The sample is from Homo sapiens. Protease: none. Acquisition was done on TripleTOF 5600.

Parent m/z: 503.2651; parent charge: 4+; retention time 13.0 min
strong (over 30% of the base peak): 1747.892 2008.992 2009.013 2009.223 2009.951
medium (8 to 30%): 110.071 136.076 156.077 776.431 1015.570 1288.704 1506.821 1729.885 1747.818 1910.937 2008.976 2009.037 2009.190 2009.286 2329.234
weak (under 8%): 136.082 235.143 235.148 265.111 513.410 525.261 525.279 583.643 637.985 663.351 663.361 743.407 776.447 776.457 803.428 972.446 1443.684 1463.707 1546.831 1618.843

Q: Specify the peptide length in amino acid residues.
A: Length: 16 residues.

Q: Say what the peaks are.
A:
- 156.077: y1
- 136.076: y3^3
- 663.361: y5
- 776.447: y6
- 1288.704: y10
- 1618.843: y13
- 1747.892: y14
- 1910.937: y15
- 1729.885: y14-H2O
- 235.143: a2
- 110.071: Imm-H

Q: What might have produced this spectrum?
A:
#1 VYETTQHFIDIKEHLH (0.99)

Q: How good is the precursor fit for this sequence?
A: Against the calculated m/z of 503.2574, the error is +15.2 ppm.

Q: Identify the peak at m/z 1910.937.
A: Assignment for m/z 1910.937: y15, i.e. the last 15 residues (YETTQHFIDIKEHLH), charge 1+.

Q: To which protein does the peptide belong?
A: Protein ERGIC-53 (LMAN1, P49257), residues 429 to 444.